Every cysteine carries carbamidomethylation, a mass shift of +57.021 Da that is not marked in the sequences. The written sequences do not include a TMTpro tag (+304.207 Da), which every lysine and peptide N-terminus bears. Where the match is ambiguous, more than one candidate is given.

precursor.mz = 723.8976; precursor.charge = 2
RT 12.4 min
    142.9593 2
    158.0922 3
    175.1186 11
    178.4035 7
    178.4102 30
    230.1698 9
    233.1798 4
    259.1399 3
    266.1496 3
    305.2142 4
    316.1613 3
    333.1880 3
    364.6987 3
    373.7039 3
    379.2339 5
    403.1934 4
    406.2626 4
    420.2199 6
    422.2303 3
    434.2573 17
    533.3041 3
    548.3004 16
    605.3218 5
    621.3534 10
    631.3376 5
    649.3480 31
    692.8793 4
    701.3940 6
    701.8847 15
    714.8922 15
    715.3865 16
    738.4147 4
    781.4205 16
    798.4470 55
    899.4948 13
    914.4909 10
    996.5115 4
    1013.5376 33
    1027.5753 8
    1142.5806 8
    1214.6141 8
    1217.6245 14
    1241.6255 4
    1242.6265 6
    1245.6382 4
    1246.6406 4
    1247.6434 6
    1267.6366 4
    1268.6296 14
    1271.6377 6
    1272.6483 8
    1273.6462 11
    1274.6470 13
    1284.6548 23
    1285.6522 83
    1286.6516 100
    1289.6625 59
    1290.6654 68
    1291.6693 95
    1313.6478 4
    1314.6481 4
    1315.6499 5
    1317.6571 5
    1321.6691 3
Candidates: {"ENTPPALSGTR": 0.99}
Modifications: only the fixed ones; Elemental formula: C55[13C]7H104N16[15N]2O21; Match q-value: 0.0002
Peaks accounted for: {"175.1186": "y1", "333.1880": "y3", "420.2199": "y4", "533.3041": "y5", "701.3940": "y7", "798.4470": "y8", "899.4948": "y9", "1013.5376": "y10", "434.2573": "b1", "548.3004": "b2", "649.3480": "b3", "914.4909": "b6", "1027.5753": "b7", "158.0922": "y1-NH3", "259.1399": "y2-NH3", "316.1613": "y3-NH3", "403.1934": "y4-NH3", "781.4205": "y8-NH3", "996.5115": "y10-NH3", "631.3376": "b3-H2O", "406.2626": "a1", "621.3534": "a3", "714.8922": "p-H2O++", "715.3865": "p-NH3++", "266.1496": "int(PPA)", "379.2339": "int(PPAL)", "305.2142": "intact tag"}

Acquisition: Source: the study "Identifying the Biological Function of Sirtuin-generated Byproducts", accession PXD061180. The origin of the sample is Homo sapiens. Recorded for this sample: strain: HCT116; material: cell lysate; extract: soluble fraction after 48-58 °C heat gradient; multiplexed treatments: water control, O-acetyl-ADP-ribose, ADP-ribose, nicotinamide, NAD, AMP (1 mM each). Digestion of the proteins employed trypsin. The peptide ions were fragmented by HCD; the mass spectrometer was Orbitrap Fusion Lumos.